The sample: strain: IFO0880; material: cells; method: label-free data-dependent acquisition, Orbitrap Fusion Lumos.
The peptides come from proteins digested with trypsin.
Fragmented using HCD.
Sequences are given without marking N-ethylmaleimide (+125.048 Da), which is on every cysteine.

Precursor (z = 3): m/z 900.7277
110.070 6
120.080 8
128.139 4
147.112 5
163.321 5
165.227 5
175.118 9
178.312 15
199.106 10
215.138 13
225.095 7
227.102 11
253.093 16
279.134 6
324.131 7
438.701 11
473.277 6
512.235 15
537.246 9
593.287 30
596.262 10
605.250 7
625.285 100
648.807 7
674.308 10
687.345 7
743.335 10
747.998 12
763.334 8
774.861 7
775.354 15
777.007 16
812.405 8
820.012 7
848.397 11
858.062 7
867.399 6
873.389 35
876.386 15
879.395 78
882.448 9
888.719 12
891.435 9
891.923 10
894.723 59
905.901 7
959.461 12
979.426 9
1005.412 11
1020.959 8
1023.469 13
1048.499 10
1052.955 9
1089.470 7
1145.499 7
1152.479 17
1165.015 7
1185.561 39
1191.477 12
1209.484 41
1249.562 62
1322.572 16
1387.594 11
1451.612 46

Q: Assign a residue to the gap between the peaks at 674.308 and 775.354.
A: Delta = 101.046; match: threonine (T) (residue mass 101.048).

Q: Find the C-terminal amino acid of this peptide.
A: R (arginine).

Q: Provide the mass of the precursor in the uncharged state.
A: It is 2699.161 Da, since (m/z − 1.00728) × 3 gives that value.

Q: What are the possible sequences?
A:
1. EIESHFM(ox)DFGLEPEFTTHNTM(ox)R (99%)

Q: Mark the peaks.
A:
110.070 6 Imm-H
120.080 8 Imm-F
128.139 4 unknown
147.112 5 unknown
163.321 5 unknown
165.227 5 unknown
175.118 9 y1
178.312 15 unknown
199.106 10 internal-EP-CO
215.138 13 a2
225.095 7 unknown
227.102 11 internal-EP
253.093 16 unknown
279.134 6 unknown
324.131 7 unknown
438.701 11 y7^2
473.277 6 unknown
512.235 15 y8^2
537.246 9 y4
593.287 30 y10-CH4SO^2
596.262 10 b5
605.250 7 b10^2
625.285 100 y10^2
648.807 7 unknown
674.308 10 y5
687.345 7 unknown
743.335 10 b6
747.998 12 unknown
763.334 8 unknown
774.861 7 y13^2
775.354 15 y6
777.007 16 y19^3
812.405 8 y7-CH4SO
820.012 7 unknown
848.397 11 y14^2
858.062 7 unknown
867.399 6 unknown
873.389 35 unknown
876.386 15 y7
879.395 78 parent-CH4SO^3
882.448 9 unknown
888.719 12 unknown
891.435 9 unknown
891.923 10 unknown
894.723 59 parent-H2O^3
905.901 7 y15^2
959.461 12 unknown
979.426 9 y16^2
1005.412 11 b8
1020.959 8 y17-CH4SO^2
1023.469 13 y8
1048.499 10 unknown
1052.955 9 y17^2
1089.470 7 unknown
1145.499 7 unknown
1152.479 17 b9
1165.015 7 y19^2
1185.561 39 y10-CH4SO
1191.477 12 b10-H2O
1209.484 41 b10
1249.562 62 y10
1322.572 16 b11
1387.594 11 unknown
1451.612 46 b12